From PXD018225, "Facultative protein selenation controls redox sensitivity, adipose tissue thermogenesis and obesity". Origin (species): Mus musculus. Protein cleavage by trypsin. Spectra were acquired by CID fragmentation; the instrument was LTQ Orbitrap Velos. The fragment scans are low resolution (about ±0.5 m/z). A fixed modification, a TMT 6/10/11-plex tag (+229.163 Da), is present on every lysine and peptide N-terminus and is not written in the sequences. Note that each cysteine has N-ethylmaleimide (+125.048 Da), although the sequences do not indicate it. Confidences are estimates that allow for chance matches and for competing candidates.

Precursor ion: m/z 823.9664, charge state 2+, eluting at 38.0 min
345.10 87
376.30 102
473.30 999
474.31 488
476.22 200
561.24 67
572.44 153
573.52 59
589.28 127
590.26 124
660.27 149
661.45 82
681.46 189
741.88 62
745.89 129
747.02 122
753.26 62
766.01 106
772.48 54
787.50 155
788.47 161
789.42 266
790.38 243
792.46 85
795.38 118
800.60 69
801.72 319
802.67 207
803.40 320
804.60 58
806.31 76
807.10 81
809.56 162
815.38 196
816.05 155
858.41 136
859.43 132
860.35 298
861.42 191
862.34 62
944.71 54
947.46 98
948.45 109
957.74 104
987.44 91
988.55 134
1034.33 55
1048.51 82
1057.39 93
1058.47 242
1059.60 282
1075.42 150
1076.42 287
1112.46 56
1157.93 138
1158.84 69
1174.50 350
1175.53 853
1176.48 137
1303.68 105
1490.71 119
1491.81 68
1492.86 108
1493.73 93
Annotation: 376.30 y1; 473.30 y2; 572.44 y3; 787.50 y5; 858.41 y6; 987.44 y7; 345.10 b1; 476.22 b2; 589.28 b3; 660.27 b4; 789.42 b5; 860.35 b6; 947.46 b7; 1075.42 b8; 1174.50 b9; 1057.39 b8-H2O; 561.24 a3; 1058.47 y8 or b8-NH3; 573.52 y3 M+1; 661.45 b4 M+1; 861.42 b6 M+1
Proposed sequence: DMIAEASQVPK
ID confidence: 0.99
Theoretical neutral mass: 1645.9115 Da; Precursor error: +4.1 ppm; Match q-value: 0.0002; Protein match: Large ribosomal subunit protein mL62 (Mrpl58, Q8R035); Protein's organism: Mus musculus; Observed mass: 1645.918 Da; Order taken from the database: none